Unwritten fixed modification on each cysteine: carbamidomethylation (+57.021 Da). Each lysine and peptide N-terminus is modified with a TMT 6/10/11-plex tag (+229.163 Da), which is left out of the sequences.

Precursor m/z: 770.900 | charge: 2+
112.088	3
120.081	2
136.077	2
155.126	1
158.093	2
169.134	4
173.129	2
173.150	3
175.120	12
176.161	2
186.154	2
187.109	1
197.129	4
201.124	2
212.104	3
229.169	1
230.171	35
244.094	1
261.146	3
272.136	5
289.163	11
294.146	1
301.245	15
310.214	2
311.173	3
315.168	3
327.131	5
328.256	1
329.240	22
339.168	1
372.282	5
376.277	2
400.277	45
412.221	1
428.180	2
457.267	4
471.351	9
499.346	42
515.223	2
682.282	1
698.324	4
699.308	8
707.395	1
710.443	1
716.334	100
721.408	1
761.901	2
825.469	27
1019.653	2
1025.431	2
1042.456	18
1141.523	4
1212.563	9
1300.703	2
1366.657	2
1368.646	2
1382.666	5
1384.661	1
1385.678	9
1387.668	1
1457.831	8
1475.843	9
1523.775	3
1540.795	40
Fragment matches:
  175.12 y1
  289.16 y2
  716.33 y6
  1042.46 y9
  1141.52 y10
  1212.56 y11
  329.24 b1
  400.28 b2
  499.35 b3
  710.44 b5
  825.47 b6
  158.09 y1-NH3
  272.14 y2-NH3
  515.22 y4-NH3
  698.32 y6-H2O
  699.31 y6-NH3
  1025.43 y9-NH3
  301.25 a1
  372.28 a2
  471.35 a3
  761.90 precursor-H2O++
  1540.80 precursor
  169.13 internal VP-CO
  197.13 internal VP
  212.10 internal PN
  244.09 internal NE
  311.17 internal VPN
  327.13 internal PND
  428.18 internal PSNE
  112.09 immonium R-NH3
  230.17 cleaved tag
Potential peptides:
1. VAVPNDPSNENR - 99%
Modifications: only the fixed ones | Molecular formula: C61[13C]4H106N19[15N]O23 | Calculated mass: 1539.7844 Da | Explained intensity: 84% | Measured neutral mass: 1539.785 Da

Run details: This sample is of Cupriavidus necator H16 origin. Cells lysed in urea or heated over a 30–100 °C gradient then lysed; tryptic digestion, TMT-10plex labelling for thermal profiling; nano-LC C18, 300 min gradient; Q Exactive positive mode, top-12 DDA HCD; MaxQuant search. Conditions of this sample: strain: H16; material: cells. Proteins were subjected to digestion with trypsin. The instrument in this experiment was Q Exactive. The software merged each recognised isotope cluster into one peak at charge 1.